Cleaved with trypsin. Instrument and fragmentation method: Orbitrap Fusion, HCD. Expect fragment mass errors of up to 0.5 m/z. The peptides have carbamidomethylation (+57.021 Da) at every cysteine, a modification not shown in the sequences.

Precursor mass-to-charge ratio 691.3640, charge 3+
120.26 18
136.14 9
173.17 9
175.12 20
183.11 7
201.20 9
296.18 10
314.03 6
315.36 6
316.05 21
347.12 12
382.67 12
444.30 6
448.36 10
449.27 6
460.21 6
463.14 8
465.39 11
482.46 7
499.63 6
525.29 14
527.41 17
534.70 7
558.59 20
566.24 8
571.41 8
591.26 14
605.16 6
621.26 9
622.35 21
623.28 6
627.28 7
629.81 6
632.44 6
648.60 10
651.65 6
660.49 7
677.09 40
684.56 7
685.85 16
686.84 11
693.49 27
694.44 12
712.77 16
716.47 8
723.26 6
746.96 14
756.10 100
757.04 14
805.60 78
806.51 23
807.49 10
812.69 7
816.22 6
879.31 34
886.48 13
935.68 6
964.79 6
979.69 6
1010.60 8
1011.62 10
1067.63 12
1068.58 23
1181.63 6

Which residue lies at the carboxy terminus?
Arginine, symbol R.

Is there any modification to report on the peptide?
The answer is no.

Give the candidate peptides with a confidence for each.
SDLFVSAGLETGAPRPLADR
Certainty: 98%

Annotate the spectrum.
120.26 Imm-F, 175.12 y1, 316.05 b3, 448.36 y8(2+), 463.14 b4, 527.41 y10(2+), 571.41 y5, 621.26 a6, 648.60 y12(2+), 677.09 y13(2+), 712.77 y14(2+), 746.96 y15-H2O(2+), 756.10 y15(2+), 805.60 y16(2+), 879.31 y17(2+)

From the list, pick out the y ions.
y1, y5, y8, y10, y12, y13, y14, y15, y16 and y17.

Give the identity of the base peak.
The peak at m/z 756.10 belongs to y15(2+), i.e. the last 15 residues (SAGLETGAPRPLADR), charge 2+.

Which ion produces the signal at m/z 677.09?
m/z 677.09 is labelled y13(2+), which refers to the last 13 residues (GLETGAPRPLADR), charge 2+.

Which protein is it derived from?
Replication-associated recombination protein A (rarA, A0A2N9AH29), residues 7 to 26; the same sequence is also encoded elsewhere (other genes: 1).